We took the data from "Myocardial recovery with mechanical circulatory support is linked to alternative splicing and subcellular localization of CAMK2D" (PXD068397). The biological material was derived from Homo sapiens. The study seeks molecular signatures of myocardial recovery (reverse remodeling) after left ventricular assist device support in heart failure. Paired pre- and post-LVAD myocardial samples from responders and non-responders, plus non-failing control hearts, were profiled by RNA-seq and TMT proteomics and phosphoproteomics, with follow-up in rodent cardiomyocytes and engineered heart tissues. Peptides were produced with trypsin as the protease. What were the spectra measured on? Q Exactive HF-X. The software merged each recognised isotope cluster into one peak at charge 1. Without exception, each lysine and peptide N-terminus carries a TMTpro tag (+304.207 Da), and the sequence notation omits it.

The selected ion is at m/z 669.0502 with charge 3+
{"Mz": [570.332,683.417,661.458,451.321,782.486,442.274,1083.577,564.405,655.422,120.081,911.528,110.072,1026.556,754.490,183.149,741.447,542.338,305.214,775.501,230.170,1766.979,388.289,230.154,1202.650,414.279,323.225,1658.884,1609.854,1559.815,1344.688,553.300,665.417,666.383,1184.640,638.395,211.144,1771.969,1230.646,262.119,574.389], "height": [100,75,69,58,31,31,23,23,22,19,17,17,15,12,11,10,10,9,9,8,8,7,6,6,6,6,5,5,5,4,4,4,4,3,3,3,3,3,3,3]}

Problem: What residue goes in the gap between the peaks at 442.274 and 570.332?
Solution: With a residue mass of 128.059, glutamine (Q) matches the gap of 128.058.

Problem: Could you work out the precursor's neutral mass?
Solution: The calculation (m/z − 1.00728) × 3 returns 2004.129 Da.

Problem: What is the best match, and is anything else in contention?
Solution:
1. HQLVEDGFNPLK (secure)

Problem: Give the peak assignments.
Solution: 570.332 -> b2, 683.417 -> b3, 661.458 -> y3, 451.321 -> y1, 782.486 -> b4, 442.274 -> b1, 1083.577 -> b7, 564.405 -> y2, 655.422 -> a3, 120.081 -> imm F, 911.528 -> b5, 110.072 -> imm H, 1026.556 -> b6, 754.490 -> a4, 183.149 -> int(PL-CO), 542.338 -> a2, 305.214 -> intact tag, 775.501 -> y4, 1202.650 -> a8, 414.279 -> a1, 1344.688 -> b9, 211.144 -> int(PL), 1230.646 -> b8, 262.119 -> int(FN)